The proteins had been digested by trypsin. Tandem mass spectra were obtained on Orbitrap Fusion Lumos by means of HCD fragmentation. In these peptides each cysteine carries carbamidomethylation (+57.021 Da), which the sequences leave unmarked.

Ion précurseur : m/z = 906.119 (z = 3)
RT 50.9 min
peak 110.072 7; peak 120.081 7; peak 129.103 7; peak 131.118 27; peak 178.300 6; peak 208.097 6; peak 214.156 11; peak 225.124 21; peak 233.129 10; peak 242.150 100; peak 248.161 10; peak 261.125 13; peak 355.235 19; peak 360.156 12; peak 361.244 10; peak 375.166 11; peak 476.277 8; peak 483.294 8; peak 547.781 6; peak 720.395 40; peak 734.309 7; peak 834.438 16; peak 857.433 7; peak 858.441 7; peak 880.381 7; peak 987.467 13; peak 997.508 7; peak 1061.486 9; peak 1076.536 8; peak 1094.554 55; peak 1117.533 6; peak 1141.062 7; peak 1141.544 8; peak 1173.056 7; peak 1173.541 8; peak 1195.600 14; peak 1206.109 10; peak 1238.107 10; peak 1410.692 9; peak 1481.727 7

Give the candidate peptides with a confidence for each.
LQIQIM[Oxidation]PEHEASQTPYNPFDLTK
Assignment confidence: 99%

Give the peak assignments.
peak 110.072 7 [immonium H]; peak 120.081 7 [immonium F]; peak 129.103 7 [y1-H2O]; peak 131.118 27 [none]; peak 178.300 6 [none]; peak 208.097 6 [none]; peak 214.156 11 [a2]; peak 225.124 21 [b2-NH3]; peak 233.129 10 [none]; peak 242.150 100 [b2]; peak 248.161 10 [y2]; peak 261.125 13 [int. IM[Oxidation]]; peak 355.235 19 [b3]; peak 360.156 12 [int. PFD]; peak 361.244 10 [y3]; peak 375.166 11 [int. PYN]; peak 476.277 8 [y4]; peak 483.294 8 [b4]; peak 547.781 6 [y9(2+)]; peak 720.395 40 [y6]; peak 734.309 7 [none]; peak 834.438 16 [y7]; peak 857.433 7 [none]; peak 858.441 7 [none]; peak 880.381 7 [none]; peak 987.467 13 [y17(2+)]; peak 997.508 7 [y8]; peak 1061.486 9 [none]; peak 1076.536 8 [y9-H2O]; peak 1094.554 55 [y9]; peak 1117.533 6 [y19(2+)]; peak 1141.062 7 [none]; peak 1141.544 8 [none]; peak 1173.056 7 [none]; peak 1173.541 8 [none]; peak 1195.600 14 [y10]; peak 1206.109 10 [none]; peak 1238.107 10 [y21(2+)]; peak 1410.692 9 [y12]; peak 1481.727 7 [y13]

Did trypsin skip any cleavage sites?
There are none.